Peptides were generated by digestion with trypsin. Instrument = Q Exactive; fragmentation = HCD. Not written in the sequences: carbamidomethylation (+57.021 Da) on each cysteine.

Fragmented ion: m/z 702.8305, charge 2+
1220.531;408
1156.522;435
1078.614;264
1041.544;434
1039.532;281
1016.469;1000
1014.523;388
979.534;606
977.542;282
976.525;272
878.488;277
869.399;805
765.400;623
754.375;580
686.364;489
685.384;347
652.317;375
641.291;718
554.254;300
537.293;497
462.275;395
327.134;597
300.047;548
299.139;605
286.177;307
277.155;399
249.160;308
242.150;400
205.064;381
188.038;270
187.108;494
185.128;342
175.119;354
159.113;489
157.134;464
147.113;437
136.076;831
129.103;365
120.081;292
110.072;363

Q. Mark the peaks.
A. 175.119 -> y1, 554.254 -> y4, 641.291 -> y5, 754.375 -> y6, 869.399 -> y7, 1016.469 -> y8, 1220.531 -> y10, 185.128 -> b2, 242.150 -> b3, 1156.522 -> y10-CH4SO, 157.134 -> a2, 120.081 -> imm. F, 136.076 -> imm. Y

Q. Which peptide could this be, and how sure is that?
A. IAGM[Oxidation]FDLSSEYR
Estimated confidence: 0.90